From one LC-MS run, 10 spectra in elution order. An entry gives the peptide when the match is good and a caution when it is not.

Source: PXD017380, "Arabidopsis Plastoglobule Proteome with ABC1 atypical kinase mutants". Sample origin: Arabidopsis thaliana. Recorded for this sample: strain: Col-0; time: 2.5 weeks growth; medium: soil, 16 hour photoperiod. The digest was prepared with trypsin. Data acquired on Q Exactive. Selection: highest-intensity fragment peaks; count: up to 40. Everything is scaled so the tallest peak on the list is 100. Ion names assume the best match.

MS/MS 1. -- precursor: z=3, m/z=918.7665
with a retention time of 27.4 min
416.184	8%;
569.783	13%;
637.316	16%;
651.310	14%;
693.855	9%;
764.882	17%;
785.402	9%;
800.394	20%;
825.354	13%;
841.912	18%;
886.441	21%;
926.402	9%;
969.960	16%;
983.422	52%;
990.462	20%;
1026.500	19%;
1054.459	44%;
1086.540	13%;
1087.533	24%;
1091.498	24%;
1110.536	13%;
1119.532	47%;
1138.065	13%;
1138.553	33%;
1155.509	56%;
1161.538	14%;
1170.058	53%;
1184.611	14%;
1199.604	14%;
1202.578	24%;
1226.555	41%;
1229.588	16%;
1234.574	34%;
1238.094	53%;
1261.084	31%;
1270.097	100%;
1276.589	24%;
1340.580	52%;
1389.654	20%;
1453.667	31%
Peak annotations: {"y6+": 825.354, "y7+": 926.402, "y8+": 983.422, "y9+": 1054.459, "y10+": 1155.509, "y11+": 1226.555, "y12+": 1340.580, "y13+": 1453.667, "y17++": 969.960, "y18++": 1026.500, "y20++": 1119.532, "y21++": 1170.058, "y22++": 1234.574, "y23++": 1270.097, "b4+": 416.184, "b11+": 1138.553, "b11++": 569.783, "b12++": 651.310, "b14++": 764.882, "b15++": 800.394, "b17++": 886.441, "y9-CH4SO+": 990.462, "y12-CH4SO+": 1276.589, "y20-CH4SO++": 1087.533, "y20-H2O++": 1110.536, "y21-CH4SO++": 1138.065, "y21-NH3++": 1161.538, "y22-CH4SO++": 1202.578, "y23-CH4SO++": 1238.094, "y23-H2O++": 1261.084, "b16-H2O++": 841.912}
Call: SQAETGEIKGHYLNATAGTC[Carbamidomethyl]EEM[Oxidation]IK
Est. probability: 50%
Runners-up: SQAETGEIKGHYLNATAGTC[Carbamidomethyl]EEM[Oxidation]LK (50%)

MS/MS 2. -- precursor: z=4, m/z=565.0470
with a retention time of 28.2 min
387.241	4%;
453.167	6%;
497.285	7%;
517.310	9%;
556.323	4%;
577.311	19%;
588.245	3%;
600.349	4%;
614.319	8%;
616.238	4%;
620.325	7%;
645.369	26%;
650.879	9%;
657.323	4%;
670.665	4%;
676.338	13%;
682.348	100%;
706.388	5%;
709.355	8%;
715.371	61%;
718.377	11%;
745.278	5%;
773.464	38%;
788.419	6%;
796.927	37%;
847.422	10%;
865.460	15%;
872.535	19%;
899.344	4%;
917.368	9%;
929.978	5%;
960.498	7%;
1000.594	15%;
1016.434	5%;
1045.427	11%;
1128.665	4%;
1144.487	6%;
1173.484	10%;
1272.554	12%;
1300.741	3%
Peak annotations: {"y4+": 517.310, "y5+": 645.369, "y6+": 773.464, "y6++": 387.241, "y7+": 872.535, "y8+": 1000.594, "y9+": 1128.665, "y10++": 600.349, "y11+": 1300.741, "y11++": 650.879, "y13++": 796.927, "y14++": 865.460, "y14+++": 577.311, "y15++": 929.978, "y15+++": 620.325, "y17+++": 682.348, "y18+++": 715.371, "y9-NH3++": 556.323, "y12-H2O++": 706.388, "y13-NH3++": 788.419}
Call: IVGEEHYETAQQVKQTLQR
Est. probability: 99%

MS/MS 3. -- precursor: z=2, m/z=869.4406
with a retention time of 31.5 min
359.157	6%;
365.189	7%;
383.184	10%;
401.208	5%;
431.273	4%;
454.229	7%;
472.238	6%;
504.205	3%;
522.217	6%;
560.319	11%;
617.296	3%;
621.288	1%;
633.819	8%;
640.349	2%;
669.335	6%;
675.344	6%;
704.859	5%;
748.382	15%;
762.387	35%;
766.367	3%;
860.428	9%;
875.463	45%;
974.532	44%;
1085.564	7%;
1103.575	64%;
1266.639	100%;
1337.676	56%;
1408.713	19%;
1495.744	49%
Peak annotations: {"y3+": 431.273, "y4+": 560.319, "y5+": 675.344, "y6+": 762.387, "y7+": 875.463, "y8+": 974.532, "y9+": 1103.575, "y10+": 1266.639, "y10++": 633.819, "y11+": 1337.676, "y11++": 669.335, "y12+": 1408.713, "y12++": 704.859, "y13+": 1495.744, "y13++": 748.382, "b4+": 401.208, "b5+": 472.238, "y9-H2O+": 1085.564, "b5-H2O+": 454.229, "b6-H2O+": 617.296, "prec-H2O++": 860.428}
Call: EISAAYEVLSDEQKR
Est. probability: 99%

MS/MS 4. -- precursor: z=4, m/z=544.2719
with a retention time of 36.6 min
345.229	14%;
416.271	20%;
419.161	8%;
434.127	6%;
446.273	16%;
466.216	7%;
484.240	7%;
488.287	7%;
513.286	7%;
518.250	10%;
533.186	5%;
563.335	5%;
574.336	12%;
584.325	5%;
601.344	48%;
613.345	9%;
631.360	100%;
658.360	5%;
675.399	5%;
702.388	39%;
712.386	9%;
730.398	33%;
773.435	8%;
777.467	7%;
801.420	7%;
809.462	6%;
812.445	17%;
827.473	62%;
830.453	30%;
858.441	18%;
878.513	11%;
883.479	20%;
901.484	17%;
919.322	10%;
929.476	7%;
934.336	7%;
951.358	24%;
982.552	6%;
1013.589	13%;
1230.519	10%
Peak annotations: {"y3+": 345.229, "y4+": 446.273, "y6+": 574.336, "y7+": 631.360, "y9+": 827.473, "y11+": 1013.589, "b4+": 419.161, "b9+": 951.358, "y7-H2O+": 613.345, "y9-H2O+": 809.462, "b9-NH3+": 934.336, "b12-H2O+": 1230.519}
Call: GM[Oxidation]DVVDM[Oxidation]GNPLSVPVGGATLGR
Est. probability: 90%
Probable second peptide in the scan: DPGTIFVAGATGQAGIR (3+), giving b5+ 484.240, y6+ 601.344, y8+ 773.435, b8+ 801.420, y9+ 830.453, b9+ 858.441, y10+ 901.484, b10+ 929.476

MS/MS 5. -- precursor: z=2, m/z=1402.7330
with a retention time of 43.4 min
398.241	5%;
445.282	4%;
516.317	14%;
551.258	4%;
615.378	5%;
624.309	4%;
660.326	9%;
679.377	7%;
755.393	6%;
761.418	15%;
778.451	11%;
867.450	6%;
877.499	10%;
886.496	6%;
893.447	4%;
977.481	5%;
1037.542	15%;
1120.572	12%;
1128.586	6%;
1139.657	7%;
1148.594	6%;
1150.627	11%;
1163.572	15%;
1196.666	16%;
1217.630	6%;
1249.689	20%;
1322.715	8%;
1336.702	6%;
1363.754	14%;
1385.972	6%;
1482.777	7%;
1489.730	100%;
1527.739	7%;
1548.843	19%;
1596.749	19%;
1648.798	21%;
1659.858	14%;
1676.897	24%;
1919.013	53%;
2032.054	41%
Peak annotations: {"y4+": 445.282, "y5+": 516.317, "y6+": 615.378, "y7+": 778.451, "y8+": 877.499, "y9+": 1037.542, "y10+": 1150.627, "y11+": 1249.689, "y12+": 1363.754, "y14+": 1548.843, "y15+": 1676.897, "y17+": 1919.013, "y18+": 2032.054, "b7+": 660.326, "b9+": 886.496, "b11+": 1128.586, "y7-NH3+": 761.418, "y15-NH3+": 1659.858, "b8-H2O+": 755.393}
Call: TAVATDTILNQQGQNVIC[Carbamidomethyl]VYVAIGQK
Est. probability: 90%

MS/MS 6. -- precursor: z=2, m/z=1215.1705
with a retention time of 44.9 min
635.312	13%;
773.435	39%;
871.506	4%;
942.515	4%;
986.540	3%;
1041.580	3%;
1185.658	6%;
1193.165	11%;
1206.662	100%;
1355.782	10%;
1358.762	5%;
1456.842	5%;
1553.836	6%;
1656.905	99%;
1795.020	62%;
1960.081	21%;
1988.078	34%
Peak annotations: {"y7+": 773.435, "y11+": 1185.658, "y13+": 1355.782, "y14+": 1456.842, "y17+": 1795.020, "b5+": 635.312, "b15+": 1656.905, "b18+": 1988.078, "prec-NH3++": 1206.662}
Call: RSVYEPLQTGLIAIDSMIPIGR
Est. probability: 90%

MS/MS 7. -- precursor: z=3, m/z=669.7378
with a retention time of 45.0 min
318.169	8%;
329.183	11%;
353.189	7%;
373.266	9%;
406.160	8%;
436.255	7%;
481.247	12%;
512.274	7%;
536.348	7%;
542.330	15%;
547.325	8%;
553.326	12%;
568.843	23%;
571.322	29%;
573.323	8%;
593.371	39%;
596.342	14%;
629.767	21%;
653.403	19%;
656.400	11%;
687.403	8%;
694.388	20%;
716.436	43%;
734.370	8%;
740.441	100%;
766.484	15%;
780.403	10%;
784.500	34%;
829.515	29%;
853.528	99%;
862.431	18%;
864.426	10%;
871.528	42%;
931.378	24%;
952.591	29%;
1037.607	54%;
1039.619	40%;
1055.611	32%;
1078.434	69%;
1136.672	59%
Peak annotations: {"y4+": 536.348, "y5+": 593.371, "y6+": 740.441, "y7+": 853.528, "y8+": 952.591, "y9+": 1039.619, "y10+": 1136.672, "y10++": 568.843, "b7+": 784.500, "b8+": 871.528, "b10+": 1055.611, "b6-H2O+": 653.403, "b7-H2O+": 766.484, "b10-H2O+": 1037.607, "int(ITN)": 329.183, "int(IFGY)": 481.247}
Call: KITNLTLSPSVIFGYLLK
Est. probability: 90%

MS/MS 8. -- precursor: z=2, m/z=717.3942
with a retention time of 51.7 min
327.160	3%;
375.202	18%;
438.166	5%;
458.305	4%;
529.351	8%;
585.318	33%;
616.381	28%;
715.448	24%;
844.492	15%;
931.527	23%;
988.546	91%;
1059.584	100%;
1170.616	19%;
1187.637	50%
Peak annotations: {"y4+": 458.305, "y5+": 529.351, "y6+": 616.381, "y7+": 715.448, "y8+": 844.492, "y9+": 931.527, "y10+": 988.546, "y11+": 1059.584, "y12+": 1187.637, "b3+": 375.202, "y12-NH3+": 1170.616, "y12-H2O++": 585.318}
Call: FVQAGSEVSALLGR
Est. probability: 99%

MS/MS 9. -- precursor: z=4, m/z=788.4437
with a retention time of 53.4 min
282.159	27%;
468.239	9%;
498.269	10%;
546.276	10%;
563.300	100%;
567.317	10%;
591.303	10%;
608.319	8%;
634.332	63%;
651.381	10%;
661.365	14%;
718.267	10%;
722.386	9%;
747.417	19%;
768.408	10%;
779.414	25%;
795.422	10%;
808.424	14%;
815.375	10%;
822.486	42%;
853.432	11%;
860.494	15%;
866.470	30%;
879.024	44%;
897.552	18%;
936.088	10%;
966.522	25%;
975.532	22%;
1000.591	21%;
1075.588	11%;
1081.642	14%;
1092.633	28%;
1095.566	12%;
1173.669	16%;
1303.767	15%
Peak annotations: {"y4+": 563.300, "y5+": 634.332, "y6+": 747.417, "y7+": 860.494, "y8+": 975.532, "y10+": 1173.669, "y11++": 651.381, "y15++": 822.486, "y16++": 879.024, "y20++": 1092.633, "b5+": 468.239, "b6+": 567.317, "b8+": 795.422, "b9+": 866.470, "y4-NH3+": 546.276}
Call: DAPALVDLATGQEILATGIKVVDLLAPYQR
Est. probability: 90%

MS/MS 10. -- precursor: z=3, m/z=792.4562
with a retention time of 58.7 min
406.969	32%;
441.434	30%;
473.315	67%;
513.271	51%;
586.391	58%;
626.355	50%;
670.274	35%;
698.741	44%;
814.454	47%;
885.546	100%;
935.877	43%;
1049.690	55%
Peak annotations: {"y5+": 473.315, "y6+": 586.391, "y9+": 885.546, "b5+": 513.271, "b6+": 626.355}
Call: DGINLLSTLSISYLDAILGAVVK
Est. probability: 60%